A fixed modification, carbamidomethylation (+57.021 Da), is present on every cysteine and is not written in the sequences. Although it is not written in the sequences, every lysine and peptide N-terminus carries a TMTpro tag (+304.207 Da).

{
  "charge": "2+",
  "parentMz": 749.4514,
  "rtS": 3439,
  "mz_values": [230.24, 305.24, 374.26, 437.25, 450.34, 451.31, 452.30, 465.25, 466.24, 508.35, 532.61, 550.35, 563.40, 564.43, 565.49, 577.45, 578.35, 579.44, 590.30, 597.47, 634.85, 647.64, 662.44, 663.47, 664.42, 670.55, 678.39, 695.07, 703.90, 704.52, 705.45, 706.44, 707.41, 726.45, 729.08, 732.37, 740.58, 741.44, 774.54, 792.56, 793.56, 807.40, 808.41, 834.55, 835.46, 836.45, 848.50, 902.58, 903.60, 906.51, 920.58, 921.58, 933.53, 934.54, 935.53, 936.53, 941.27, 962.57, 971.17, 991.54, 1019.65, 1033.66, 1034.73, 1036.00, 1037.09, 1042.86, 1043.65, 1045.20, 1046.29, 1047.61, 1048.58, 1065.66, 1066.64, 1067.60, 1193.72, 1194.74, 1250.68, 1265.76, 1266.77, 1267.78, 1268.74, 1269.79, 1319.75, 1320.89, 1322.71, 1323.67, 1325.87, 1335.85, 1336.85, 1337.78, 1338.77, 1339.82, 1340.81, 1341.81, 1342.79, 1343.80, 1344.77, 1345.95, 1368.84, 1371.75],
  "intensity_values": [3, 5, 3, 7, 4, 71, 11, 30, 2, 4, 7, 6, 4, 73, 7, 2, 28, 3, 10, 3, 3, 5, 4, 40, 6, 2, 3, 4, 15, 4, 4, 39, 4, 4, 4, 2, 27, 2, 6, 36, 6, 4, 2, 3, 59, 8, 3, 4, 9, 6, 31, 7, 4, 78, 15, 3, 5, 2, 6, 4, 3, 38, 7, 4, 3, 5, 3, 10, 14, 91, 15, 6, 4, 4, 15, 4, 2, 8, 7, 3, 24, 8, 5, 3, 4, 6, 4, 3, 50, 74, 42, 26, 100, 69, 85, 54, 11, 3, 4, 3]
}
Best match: CLQEVLK
P(correct): 0.95
Calculated monoisotopic mass: 1496.8882 Da
Explained intensity: 49%
Bond coverage: 6 of 6
Annotation: 1047.61 is b6, 934.54 is b5, 564.43 is y2, 451.31 is y1, 835.46 is b4, 663.47 is y3, 706.44 is b3, 1033.66 is y6, 792.56 is y4, 920.58 is y5, 465.25 is b1, 578.35 is b2, 740.58 is precursor-H2O++, 1048.58 is b6 iso1, 935.53 is b5 iso1, 452.30 is y1 iso1, 903.60 is y5-NH3, 836.45 is b4 iso1, 1034.73 is y6 iso1, 565.49 is y2 iso1, 437.25 is a1, 921.58 is y5 iso1, 664.42 is y3 iso1, 774.54 is y4-H2O, 550.35 is a2, 793.56 is y4 iso1, 906.51 is a5, 707.41 is b3 iso1, 902.58 is y5-H2O, 579.44 is b2 iso1, 1019.65 is a6, 678.39 is a3, 466.24 is b1 iso1

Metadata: The specimen is from Homo sapiens. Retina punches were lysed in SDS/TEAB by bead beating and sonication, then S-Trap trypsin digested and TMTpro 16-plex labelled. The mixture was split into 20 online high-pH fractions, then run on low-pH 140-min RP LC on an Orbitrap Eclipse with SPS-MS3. The sample: material: retina (macular punch inferior to fovea); mixed in multiplex: post-mortem interval 12 h and 18 h, 7 donors; fraction: high pH fraction 29% acetonitrile. Enzyme: trypsin. Fragmentation: CID; instrument: Orbitrap Eclipse. Low-resolution MS/MS; allow 0.5 m/z on fragment masses.